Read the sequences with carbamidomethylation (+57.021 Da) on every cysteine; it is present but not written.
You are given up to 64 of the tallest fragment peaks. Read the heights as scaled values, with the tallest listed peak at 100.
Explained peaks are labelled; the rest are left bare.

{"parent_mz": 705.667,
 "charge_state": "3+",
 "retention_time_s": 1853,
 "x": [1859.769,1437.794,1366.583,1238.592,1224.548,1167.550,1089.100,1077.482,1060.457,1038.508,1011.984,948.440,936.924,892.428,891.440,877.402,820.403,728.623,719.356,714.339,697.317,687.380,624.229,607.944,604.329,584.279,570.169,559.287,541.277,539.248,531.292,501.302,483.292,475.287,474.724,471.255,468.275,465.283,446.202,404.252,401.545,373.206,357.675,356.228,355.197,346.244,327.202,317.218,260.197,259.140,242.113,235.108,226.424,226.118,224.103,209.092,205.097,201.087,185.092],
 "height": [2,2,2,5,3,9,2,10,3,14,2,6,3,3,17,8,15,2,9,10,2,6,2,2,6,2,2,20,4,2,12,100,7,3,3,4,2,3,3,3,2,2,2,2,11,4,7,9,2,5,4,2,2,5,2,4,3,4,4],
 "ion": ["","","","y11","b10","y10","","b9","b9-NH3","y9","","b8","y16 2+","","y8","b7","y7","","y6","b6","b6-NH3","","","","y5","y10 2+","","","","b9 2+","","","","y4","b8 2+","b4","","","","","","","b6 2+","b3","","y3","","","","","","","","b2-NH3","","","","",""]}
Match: NKLDDQYAEFATDEEKAK - secure, 99%
PTMs: none | Chemical formula: C91H139N23O35 | Calculated mass: 2113.9804 Da | From protein: Uncharacterized protein (CTHT_0029880, G0S8H3) | Residues: 610-627 | Precursor neutral mass: 2113.979 Da

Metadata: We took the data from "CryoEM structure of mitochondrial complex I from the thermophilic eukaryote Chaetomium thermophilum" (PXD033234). This sample is of Thermochaetoides thermophila origin. Recorded for this sample: material: purified mitochondrial complex I. Protein cleavage by trypsin. These are HCD spectra acquired on Orbitrap Fusion Lumos.